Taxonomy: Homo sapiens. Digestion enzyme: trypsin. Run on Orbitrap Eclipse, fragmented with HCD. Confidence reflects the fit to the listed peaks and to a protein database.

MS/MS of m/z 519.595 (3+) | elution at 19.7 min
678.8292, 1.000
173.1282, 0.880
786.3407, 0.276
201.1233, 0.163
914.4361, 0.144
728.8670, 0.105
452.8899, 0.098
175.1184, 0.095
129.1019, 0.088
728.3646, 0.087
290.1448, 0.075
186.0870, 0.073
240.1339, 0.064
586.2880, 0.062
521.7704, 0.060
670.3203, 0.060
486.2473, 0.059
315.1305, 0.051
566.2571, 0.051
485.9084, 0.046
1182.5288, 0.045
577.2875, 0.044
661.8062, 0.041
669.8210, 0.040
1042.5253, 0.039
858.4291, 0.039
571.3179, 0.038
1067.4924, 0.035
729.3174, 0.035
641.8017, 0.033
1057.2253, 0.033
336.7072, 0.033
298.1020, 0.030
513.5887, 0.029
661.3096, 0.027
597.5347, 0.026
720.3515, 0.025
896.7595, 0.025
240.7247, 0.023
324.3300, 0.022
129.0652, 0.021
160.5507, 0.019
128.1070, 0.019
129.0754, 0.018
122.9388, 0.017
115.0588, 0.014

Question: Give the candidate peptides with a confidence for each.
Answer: TVGQEKKGYFEDR
Est. probability: 0.99

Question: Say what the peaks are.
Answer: 175.1184 [y1], 290.1448 [y2], 566.2571 [y4], 729.3174 [y5], 786.3407 [y6], 914.4361 [y7], 1042.5253 [y8], 521.7704 [y8^2], 586.2880 [y9^2], 678.8292 [y11^2], 452.8899 [y11^3], 728.3646 [y12^2], 485.9084 [y12^3], 201.1233 [b2], 577.2875 [y9-H2O^2], 641.8017 [y10-NH3^2], 669.8210 [y11-H2O^2], 670.3203 [y11-NH3^2], 240.1339 [b3-H2O], 173.1282 [a2], 513.5887 [p-H2O^3], 186.0870 [internal GQ], 315.1305 [internal GQE], 486.2473 [y12^3 isotope], 728.8670 [y12^2 isotope]